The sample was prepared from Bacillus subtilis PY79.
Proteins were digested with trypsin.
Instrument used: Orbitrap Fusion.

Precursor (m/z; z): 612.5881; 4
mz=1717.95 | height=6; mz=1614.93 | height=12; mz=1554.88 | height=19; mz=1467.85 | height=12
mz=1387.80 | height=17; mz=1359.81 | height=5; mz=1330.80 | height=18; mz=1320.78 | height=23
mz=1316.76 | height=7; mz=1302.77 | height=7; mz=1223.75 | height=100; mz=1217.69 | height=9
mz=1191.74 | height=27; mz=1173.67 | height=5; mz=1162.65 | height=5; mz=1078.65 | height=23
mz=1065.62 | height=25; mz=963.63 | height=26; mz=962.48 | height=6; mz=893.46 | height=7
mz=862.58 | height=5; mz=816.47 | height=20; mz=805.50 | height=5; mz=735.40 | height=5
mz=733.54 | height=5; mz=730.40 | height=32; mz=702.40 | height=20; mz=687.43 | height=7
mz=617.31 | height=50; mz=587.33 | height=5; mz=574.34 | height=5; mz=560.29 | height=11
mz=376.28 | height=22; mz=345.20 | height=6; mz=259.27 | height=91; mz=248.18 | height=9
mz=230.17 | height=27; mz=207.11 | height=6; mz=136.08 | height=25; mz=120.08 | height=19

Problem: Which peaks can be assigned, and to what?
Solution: 120.08 = Imm-F, 136.08 = Imm-Y, 230.17 = tag ion, 376.28 = y1, 560.29 = b4, 617.31 = b5, 702.40 = a6, 730.40 = b6, 733.54 = y2, 862.58 = y3, 893.46 = b7, 962.48 = b8-H2O, 963.63 = y4, 1078.65 = y5, 1191.74 = y6, 1302.77 = y7-H2O, 1320.78 = y7, 1467.85 = y8, 1554.88 = y9, 1717.95 = y10

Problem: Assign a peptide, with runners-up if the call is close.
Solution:
1. (tmt)-GGSEGIYSFELDTEK(tmt)K(tmt) (99%)

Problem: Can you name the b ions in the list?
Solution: b4, b5, b6 and b7.

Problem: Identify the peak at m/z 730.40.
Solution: m/z 730.40 = b6; the first 6 residues (GGSEGI), charge 1+.